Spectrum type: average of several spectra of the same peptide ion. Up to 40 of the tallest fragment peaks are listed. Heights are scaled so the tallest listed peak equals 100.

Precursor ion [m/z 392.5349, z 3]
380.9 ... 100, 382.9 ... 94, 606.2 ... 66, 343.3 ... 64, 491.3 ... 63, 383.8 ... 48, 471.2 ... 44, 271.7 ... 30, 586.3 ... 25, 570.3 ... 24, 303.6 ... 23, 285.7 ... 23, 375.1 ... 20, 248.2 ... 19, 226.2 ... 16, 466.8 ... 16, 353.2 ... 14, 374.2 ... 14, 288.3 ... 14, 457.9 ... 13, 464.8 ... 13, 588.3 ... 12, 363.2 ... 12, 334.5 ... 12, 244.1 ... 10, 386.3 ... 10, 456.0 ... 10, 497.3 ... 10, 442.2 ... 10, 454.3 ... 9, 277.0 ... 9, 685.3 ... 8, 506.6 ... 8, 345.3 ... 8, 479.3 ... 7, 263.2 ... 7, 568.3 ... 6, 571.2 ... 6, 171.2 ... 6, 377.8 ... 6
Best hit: DKINVDQDTK (confident, 99%)
Modified residues: none; Backbone bonds with an ion: 6 of 9; Organism: Schizosaccharomyces pombe; Order not fixed by the main ion series: D1-K2, I3-N4, T9-K10
Interpreted peaks: 248.2 y2, 363.2 y3, 491.3 y4, 606.2 y5, 303.6 y5^2, 353.2 y6^2, 466.8 y8^2, 244.1 b2, 471.2 b4, 570.3 b5, 285.7 b5^2, 685.3 b6, 343.3 b6^2, 464.8 b8^2, 457.9 y8-H2O^2, 571.2 b5 isotope

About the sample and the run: Sample source (organism): Schizosaccharomyces pombe. The technique used to fragment the peptides was CID. The fragment scans are low resolution (about ±0.5 m/z).